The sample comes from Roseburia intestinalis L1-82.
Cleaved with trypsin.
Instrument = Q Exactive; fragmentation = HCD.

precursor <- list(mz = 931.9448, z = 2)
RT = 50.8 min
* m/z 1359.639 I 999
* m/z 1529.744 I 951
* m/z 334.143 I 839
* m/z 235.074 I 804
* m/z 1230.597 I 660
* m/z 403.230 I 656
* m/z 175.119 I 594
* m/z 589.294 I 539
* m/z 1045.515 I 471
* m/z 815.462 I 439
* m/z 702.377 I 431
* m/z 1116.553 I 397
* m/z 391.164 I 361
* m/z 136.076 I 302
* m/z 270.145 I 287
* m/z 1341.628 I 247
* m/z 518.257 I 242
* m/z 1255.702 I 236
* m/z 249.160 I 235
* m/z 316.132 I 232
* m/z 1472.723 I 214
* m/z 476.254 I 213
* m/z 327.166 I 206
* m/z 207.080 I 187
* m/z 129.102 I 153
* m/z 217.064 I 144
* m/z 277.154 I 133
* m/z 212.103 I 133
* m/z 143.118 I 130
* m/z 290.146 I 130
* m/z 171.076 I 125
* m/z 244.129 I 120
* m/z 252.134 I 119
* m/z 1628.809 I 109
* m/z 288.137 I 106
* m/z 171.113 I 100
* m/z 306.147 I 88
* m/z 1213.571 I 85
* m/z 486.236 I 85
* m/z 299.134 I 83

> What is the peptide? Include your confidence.
M[Oxidation]SVGIENADDIIADLDR
Probability correct: 99%
Could also be: n/a

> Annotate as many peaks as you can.
1359.64: y12 | 1529.74: y14 | 334.14: b3 | 235.07: b2 | 1230.60: y11 | 403.23: y3 | 175.12: y1 | 589.29: y5 | 1045.52: y9 | 815.46: y7 | 702.38: y6 | 1116.55: y10 | 391.16: b4 | 270.15: b3-CH4SO | 1341.63: y12-H2O | 518.26: y4 | 316.13: b3-H2O | 1472.72: y13 | 327.17: b4-CH4SO | 207.08: a2 | 217.06: b2-H2O | 143.12: int. GI-CO | 290.15: y2 | 171.08: b2-CH4SO | 244.13: int. SVG | 1628.81: y15 | 171.11: int. GI | 306.15: a3 | 1213.57: y11-NH3 | 486.24: b5-H2O

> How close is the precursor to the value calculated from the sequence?
Computed m/z 931.9437, giving +1.2 ppm error.